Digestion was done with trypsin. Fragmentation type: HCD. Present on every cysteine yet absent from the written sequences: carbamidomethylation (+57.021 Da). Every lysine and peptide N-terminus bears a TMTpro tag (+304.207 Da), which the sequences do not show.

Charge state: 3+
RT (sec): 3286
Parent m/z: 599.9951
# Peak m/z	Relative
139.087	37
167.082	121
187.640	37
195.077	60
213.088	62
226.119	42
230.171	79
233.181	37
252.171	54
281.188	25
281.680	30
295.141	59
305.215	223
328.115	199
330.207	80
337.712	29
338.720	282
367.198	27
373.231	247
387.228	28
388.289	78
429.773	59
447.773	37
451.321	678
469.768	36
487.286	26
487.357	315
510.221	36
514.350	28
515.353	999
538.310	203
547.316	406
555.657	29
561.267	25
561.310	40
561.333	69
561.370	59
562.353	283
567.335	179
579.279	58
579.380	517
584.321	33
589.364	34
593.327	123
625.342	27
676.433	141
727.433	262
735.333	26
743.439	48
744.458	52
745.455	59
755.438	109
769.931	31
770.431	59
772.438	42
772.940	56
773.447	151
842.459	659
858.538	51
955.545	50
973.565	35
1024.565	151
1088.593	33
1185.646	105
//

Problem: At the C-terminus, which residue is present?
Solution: K, lysine.

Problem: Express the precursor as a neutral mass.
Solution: The calculation (m/z − 1.00728) × 3 returns 1796.963 Da.

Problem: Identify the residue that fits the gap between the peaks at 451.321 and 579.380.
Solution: Peak-to-peak difference 128.059; matches glutamine (Q), residue mass 128.059.

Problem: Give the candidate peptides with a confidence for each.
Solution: PLPDDIS[+79.9663]PQK
Assignment confidence: 0.99

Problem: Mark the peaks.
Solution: b2+ at 515.353 | y1+ at 451.321 | b5+ at 842.459 | y2+ at 579.380 | a2+ at 487.357 | y2-NH3+ at 562.353 | y3++ at 338.720 | b4+ at 727.433 | y4-H3PO4++ at 373.231 | intact tag at 305.215 | internal PDD at 328.115 | prec-H3PO4+++ at 567.335 | b7-H3PO4+ at 1024.565 | y3+ at 676.433 | y8-H3PO4++ at 593.327 | y8-H3PO4+ at 1185.646 | y3-NH3++ at 330.207 | internal PD at 213.088 | y4-H3PO4+ at 745.455 | y2-H2O+ at 561.370 | y5-H3PO4++ at 429.773 | y5-H3PO4+ at 858.538 | b6+ at 955.545 | internal PQ at 226.119 | y6-H3PO4+ at 973.565 | y7-H3PO4+ at 1088.593 | y2-NH3++ at 281.680 | y6-H3PO4++ at 487.286

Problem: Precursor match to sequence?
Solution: The calculated m/z comes out at 599.9930, for an error of +3.6 ppm.

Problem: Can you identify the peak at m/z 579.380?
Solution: The identity of the m/z 579.380 peak is y2+: the last 2 residues (QK), charge 1+.